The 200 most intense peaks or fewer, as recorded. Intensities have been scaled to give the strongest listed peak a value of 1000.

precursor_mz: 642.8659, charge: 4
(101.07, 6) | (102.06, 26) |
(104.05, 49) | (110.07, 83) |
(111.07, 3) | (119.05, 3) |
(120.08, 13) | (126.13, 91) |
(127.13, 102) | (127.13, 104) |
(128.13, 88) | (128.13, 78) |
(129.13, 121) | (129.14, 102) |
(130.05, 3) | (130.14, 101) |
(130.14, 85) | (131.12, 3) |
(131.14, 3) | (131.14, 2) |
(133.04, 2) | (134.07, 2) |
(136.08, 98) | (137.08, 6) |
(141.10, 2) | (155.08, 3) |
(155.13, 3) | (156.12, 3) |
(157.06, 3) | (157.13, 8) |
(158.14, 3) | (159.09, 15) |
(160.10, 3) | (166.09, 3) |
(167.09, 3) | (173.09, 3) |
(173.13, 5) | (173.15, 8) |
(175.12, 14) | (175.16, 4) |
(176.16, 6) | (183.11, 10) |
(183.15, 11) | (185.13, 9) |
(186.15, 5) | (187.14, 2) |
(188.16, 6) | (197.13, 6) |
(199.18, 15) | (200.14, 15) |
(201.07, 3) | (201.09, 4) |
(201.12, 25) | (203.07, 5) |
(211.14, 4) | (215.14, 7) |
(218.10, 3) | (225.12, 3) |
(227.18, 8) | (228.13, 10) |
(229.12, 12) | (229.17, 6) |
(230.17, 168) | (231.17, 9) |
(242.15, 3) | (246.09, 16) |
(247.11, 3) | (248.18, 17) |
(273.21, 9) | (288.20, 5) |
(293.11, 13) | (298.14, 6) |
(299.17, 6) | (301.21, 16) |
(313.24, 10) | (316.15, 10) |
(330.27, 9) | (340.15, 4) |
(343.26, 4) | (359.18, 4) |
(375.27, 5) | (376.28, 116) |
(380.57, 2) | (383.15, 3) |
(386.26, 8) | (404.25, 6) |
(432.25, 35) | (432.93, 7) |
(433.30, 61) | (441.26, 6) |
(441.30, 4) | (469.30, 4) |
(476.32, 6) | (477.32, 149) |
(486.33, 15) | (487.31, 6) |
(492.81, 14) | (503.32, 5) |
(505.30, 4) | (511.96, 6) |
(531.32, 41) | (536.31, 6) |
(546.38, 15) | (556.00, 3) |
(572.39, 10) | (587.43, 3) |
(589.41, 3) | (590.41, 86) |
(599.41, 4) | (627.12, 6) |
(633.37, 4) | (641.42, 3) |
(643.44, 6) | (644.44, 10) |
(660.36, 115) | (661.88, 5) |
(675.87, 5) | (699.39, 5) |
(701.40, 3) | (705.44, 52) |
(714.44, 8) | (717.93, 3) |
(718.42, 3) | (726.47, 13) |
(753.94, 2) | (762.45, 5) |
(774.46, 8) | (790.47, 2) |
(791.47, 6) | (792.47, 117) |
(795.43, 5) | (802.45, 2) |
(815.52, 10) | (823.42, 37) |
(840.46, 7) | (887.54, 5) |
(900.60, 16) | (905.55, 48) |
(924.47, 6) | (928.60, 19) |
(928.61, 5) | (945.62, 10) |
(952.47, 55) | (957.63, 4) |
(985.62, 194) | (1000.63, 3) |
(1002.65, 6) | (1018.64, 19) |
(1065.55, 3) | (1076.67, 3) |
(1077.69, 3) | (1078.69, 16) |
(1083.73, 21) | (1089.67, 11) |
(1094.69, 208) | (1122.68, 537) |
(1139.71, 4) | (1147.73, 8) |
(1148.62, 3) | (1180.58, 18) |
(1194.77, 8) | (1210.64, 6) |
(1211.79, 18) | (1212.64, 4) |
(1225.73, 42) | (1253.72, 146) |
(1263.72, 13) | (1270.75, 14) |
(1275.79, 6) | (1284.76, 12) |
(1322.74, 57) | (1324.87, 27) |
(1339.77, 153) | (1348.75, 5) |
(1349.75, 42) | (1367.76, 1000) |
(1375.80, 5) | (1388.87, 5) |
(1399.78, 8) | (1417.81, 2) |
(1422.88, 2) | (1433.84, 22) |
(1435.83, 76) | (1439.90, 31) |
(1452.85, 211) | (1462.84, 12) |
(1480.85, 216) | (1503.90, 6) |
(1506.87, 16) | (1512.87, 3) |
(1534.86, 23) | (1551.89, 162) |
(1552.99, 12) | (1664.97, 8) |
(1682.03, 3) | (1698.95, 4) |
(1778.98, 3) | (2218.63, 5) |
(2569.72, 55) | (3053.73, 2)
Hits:
1. [+229.1629]-AMVEYEIDLQK[+229.1629]M[+15.9949]PLGK[+229.1629]: very likely, 90%
Modifications: a TMT 6/10/11-plex tag on the N-terminus, a TMT 6/10/11-plex tag on K11, oxidation on M12 and a TMT 6/10/11-plex tag on K16
Chemical formula: C107[13C]12H197N22[15N]3O32S2
Calculated mass: 2567.4312 Da
Error: +1.3 ppm
Explained intensity: 30%
Cleavages seen: 14 of 15
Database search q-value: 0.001
Protein match: Poly [ADP-ribose] polymerase 1 (PARP1, P09874)
Species: Homo sapiens
Observed mass: 2567.434 Da
Residues whose order the peaks leave open: M12-P13
Peaks accounted for: 376.28 -> y1; 433.30 -> y2; 546.38 -> y3; 790.47 -> y5; 1147.73 -> y6; 1275.79 -> y7; 1388.87 -> y8; 1503.90 -> y9; 301.21 -> b1; 432.25 -> b2; 531.32 -> b3; 660.36 -> b4; 823.42 -> b5; 952.47 -> b6; 1065.55 -> b7; 1180.58 -> b8; 1778.98 -> b11; 726.47 -> y5-CH4SO; 1083.73 -> y6-CH4SO; 1211.79 -> y7-CH4SO; 1324.87 -> y8-CH4SO; 1439.90 -> y9-CH4SO; 1552.99 -> y10-CH4SO; 1682.03 -> y11-CH4SO; 273.21 -> a1; 404.25 -> a2; 503.32 -> a3; 795.43 -> a5; 924.47 -> a6; 101.07 -> Imm-Q; 102.06 -> Imm-E; 104.05 -> Imm-M; 136.08 -> Imm-Y; 230.17 -> tag ion; 126.13 -> tag reporter; 127.13 -> tag reporter; 127.13 -> tag reporter; 128.13 -> tag reporter; 128.13 -> tag reporter; 129.13 -> tag reporter; 129.14 -> tag reporter; 130.14 -> tag reporter; 130.14 -> tag reporter; 131.14 -> tag reporter; 131.14 -> tag reporter; 137.08 -> Imm-Y isotope; 231.17 -> tag ion isotope

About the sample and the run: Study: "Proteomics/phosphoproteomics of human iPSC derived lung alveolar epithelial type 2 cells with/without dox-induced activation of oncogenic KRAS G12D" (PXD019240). The sample is from Homo sapiens. Sample details: strain: iPSC line with NKX2-1 GFP and SFTPC tdTomato reporters; material: iPSC-derived alveolar epithelial type 2 cells; genotype: doxycycline-inducible KRAS G12D in AAVS1; extract: whole proteome; tmt mix: doxycycline vs vehicle. Digestion protease: trypsin. The experiment used Q Exactive HF-X as its mass spectrometer. Fragments with a clear isotope pattern were recalculated as singly charged ions.